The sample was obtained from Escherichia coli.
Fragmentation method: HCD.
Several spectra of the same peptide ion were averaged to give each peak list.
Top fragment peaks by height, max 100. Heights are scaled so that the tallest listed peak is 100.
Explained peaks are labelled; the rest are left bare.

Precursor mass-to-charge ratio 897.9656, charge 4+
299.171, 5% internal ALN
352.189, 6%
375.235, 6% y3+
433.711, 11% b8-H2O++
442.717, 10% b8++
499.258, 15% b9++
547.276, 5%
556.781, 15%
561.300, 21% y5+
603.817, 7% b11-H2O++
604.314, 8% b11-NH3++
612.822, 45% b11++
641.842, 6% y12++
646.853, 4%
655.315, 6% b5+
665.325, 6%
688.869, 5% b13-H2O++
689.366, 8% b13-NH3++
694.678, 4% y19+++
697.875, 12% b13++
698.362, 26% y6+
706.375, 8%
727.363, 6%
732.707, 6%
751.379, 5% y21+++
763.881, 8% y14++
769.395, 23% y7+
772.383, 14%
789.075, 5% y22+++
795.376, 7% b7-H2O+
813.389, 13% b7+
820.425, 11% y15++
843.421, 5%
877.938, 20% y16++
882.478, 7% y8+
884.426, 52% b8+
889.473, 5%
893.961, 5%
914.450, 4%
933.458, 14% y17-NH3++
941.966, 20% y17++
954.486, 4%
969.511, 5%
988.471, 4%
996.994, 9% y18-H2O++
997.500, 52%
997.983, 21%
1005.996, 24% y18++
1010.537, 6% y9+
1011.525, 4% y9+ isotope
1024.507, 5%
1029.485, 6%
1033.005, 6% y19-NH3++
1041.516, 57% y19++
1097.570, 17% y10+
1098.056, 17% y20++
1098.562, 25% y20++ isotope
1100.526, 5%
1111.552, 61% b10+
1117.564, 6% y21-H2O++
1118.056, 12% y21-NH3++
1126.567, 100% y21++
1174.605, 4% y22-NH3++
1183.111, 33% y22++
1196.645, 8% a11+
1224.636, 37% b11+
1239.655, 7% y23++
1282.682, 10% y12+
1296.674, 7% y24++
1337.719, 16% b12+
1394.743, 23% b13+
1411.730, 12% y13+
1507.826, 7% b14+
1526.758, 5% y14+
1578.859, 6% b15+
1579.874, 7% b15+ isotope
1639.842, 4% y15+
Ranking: {"TRFSYASALNLLGLAQQDLDEGKSQIAHGETVR": "secure"}
Modifications: none
Monoisotopic mass: 3587.8332 Da
Matched intensity: 83%
Residues the ladder does not order: T1-Y5, A6-S7, G22-K23, G29-E30, T31-R33